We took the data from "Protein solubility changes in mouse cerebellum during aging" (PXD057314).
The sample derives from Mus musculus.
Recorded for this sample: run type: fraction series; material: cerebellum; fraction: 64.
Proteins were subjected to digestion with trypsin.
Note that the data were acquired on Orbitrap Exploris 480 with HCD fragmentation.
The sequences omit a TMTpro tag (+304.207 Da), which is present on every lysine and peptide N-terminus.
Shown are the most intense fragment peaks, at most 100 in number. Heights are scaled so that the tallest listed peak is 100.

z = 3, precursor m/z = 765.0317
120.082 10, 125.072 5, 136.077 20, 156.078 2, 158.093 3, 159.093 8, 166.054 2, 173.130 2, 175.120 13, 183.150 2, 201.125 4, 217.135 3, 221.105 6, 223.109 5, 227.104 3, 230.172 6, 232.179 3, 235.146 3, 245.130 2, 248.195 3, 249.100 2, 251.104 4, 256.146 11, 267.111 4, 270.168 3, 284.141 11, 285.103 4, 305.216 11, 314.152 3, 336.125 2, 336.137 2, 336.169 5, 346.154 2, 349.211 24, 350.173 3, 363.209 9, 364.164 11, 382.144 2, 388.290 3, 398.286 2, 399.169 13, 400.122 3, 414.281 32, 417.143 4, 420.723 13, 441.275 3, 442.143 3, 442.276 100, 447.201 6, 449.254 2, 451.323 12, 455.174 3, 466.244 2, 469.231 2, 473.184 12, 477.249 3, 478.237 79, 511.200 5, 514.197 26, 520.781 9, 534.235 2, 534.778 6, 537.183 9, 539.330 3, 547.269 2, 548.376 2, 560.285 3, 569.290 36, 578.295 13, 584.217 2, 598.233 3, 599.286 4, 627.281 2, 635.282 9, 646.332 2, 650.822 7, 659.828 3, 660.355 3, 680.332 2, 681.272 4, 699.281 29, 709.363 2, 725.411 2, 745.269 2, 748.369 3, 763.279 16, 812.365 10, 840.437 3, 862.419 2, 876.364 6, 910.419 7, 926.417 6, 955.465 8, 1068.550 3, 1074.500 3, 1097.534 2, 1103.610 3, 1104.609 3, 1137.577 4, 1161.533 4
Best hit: HPWDDISYVLPEHM(ox)SM(ox)
Probability: 99%
Formula: C96[13C]7H150N22[15N]2O31S2
Mass error: +9.5 ppm
From protein: ATP-citrate synthase (Acly, Q91V92)
Protein positions: 1076-1091
Measured neutral mass: 2292.073 Da
Residues whose order the peaks leave open: P11-E12, M14-S15
Fragment matches: 136.08 is imm Y; 159.09 is imm W; 166.05 is y1; 173.13 is internal IS-CO; 201.13 is internal IS; 223.11 is internal SY-CO; 227.10 is internal PE; 249.10 is internal EH-H2O; 251.10 is internal SY; 256.15 is internal PW-CO; 267.11 is internal EH; 270.17 is b2²⁺; 284.14 is internal PW; 285.10 is internal HM(ox); 305.22 is intact tag; 336.13 is y3-CH4SO; 346.15 is internal PEH-H2O; 350.17 is internal SYV; 363.21 is b3²⁺; 364.16 is internal PEH; 382.14 is y6²⁺; 399.17 is internal PWD; 400.12 is y3; 414.28 is a1; 417.14 is internal WDD; 420.72 is b4²⁺; 442.28 is b1; 469.23 is b5-H2O²⁺; 473.18 is y4-CH4SO; 477.25 is internal LPEH; 478.24 is b5²⁺; 511.20 is internal PEHM(ox); 514.20 is internal PWDD; 534.78 is b6²⁺; 537.18 is y4; 539.33 is b2; 569.29 is b7-H2O²⁺; 578.30 is b7²⁺; 598.23 is internal PEHM(ox)S; 627.28 is internal PWDDI; 650.82 is b8-H2O²⁺; 659.83 is b8²⁺; 699.28 is y6-CH4SO; 709.36 is b9²⁺; 725.41 is b3; 745.27 is y6-H2O; 763.28 is y6; 812.37 is y7-CH4SO; 840.44 is b4; 876.36 is y7; 955.47 is b5; 1068.55 is b6; 1074.50 is y9-CH4SO; 1137.58 is b7-H2O; 1161.53 is y10-CH4SO